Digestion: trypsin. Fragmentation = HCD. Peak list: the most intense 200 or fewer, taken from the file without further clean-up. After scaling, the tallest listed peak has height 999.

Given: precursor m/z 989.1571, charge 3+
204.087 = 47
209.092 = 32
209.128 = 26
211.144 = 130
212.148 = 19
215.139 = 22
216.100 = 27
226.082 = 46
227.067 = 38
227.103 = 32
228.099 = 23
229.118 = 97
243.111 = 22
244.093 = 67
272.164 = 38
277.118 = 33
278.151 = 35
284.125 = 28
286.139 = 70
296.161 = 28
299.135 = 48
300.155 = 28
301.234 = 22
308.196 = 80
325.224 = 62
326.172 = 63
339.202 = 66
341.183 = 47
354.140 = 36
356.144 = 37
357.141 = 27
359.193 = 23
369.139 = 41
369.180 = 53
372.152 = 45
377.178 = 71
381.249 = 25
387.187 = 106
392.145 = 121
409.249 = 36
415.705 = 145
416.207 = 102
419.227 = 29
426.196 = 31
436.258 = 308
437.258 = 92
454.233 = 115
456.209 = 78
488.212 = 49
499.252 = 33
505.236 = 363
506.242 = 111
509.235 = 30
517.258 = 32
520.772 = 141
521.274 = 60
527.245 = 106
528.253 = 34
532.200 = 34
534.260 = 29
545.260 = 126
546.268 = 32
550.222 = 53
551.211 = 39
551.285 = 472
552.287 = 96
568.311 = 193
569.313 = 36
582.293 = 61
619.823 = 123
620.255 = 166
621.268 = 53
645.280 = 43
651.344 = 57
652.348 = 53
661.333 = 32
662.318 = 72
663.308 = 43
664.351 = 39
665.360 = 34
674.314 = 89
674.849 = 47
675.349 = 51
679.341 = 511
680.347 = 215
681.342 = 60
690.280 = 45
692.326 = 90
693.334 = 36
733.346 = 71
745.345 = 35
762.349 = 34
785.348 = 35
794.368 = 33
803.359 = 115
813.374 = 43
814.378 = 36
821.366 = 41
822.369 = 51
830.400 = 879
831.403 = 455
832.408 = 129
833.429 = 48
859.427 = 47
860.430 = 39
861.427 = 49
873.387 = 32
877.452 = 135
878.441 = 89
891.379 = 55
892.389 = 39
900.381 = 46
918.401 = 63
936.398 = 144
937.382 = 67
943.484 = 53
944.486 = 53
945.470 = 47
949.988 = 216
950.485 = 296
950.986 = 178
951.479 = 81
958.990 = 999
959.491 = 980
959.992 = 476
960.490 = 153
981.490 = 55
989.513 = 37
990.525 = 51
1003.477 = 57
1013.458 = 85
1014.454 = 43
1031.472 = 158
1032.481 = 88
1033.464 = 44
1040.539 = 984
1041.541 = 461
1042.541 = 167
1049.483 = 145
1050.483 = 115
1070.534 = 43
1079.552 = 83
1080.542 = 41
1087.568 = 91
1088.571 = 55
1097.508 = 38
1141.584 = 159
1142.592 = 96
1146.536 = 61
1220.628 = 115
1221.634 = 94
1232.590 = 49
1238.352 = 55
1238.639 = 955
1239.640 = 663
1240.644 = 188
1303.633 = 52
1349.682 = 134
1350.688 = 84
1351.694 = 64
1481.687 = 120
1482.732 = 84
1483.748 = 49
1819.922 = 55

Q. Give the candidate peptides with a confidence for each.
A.
- DLGTSAFEDLPPLQDQPTPLPIDQSDR 99%

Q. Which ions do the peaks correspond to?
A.
* 211.144 = int LP
* 212.148 = int LP M+1
* 216.100 = int QS
* 229.118 = b2+
* 244.093 = int QD
* 277.118 = int FE
* 278.151 = int PTP-H2O
* 286.139 = b3+
* 296.161 = int PTP
* 308.196 = int LPP
* 326.172 = int DLP
* 339.202 = int PLQ
* 359.193 = a4+
* 369.180 = b4-H2O+
* 372.152 = int QDQ
* 377.178 = y3+
* 387.187 = b4+
* 392.145 = int FED
* 415.705 = y7++
* 416.207 = y7++ M+1
* 436.258 = int PPLQ
* 437.258 = int PPLQ M+1
* 454.233 = int PLQD
* 456.209 = b5-H2O+
* 488.212 = y4-NH3+
* 505.236 = y4+
* 506.242 = y4+ M+1
* 517.258 = a6+
* 520.772 = y9++
* 521.274 = y9++ M+1
* 527.245 = b6-H2O+
* 528.253 = b6-H2O+ M+1
* 545.260 = b6+
* 546.268 = b6+ M+1
* 551.285 = int PPLQD
* 552.287 = int PPLQD M+1
* 619.823 = y11++
* 674.314 = b7-H2O+
* 674.849 = y12-H2O++
* 675.349 = y12-H2O++ M+1
* 679.341 = int PPLQDQ
* 680.347 = int PPLQDQ M+1
* 692.326 = b7+
* 693.334 = b7+ M+1
* 733.346 = y6+
* 803.359 = b8-H2O+
* 813.374 = y7-NH3+
* 814.378 = y7-NH3+ M+1
* 821.366 = b8+
* 830.400 = y7+
* 831.403 = y7+ M+1
* 832.408 = y7+ M+2
* 936.398 = b9+
* 943.484 = y8+
* 944.486 = y8+ M+1
* 949.988 = y17-H2O++
* 950.485 = y17-NH3++
* 950.986 = y17-NH3++ M+1
* 958.990 = y17++
* 959.491 = y17++ M+1
* 959.992 = y17++ M+2
* 960.490 = y17++ M+3
* 1031.472 = b10-H2O+
* 1032.481 = b10-H2O+ M+1
* 1040.539 = y9+
* 1041.541 = y9+ M+1
* 1042.541 = y9+ M+2
* 1049.483 = b10+
* 1050.483 = b10+ M+1
* 1141.584 = y10+
* 1142.592 = y10+ M+1
* 1146.536 = b11+
* 1220.628 = y11-H2O+
* 1221.634 = y11-H2O+ M+1
* 1238.639 = y11+
* 1239.640 = y11+ M+1
* 1240.644 = y11+ M+2
* 1349.682 = y12-NH3+
* 1350.688 = y12-NH3+ M+1
* 1351.694 = y12-NH3+ M+2
* 1819.922 = y16+

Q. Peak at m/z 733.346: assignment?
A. What appears at m/z 733.346 is y6+, namely the last 6 residues (IDQSDR), charge 1+.

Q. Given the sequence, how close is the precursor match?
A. The theoretical value, m/z 989.1524, yields a relative error of +4.8 ppm.

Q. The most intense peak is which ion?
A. mz=958.990; ion=y17++; description=the last 17 residues (PPLQDQPTPLPIDQSDR), charge 2+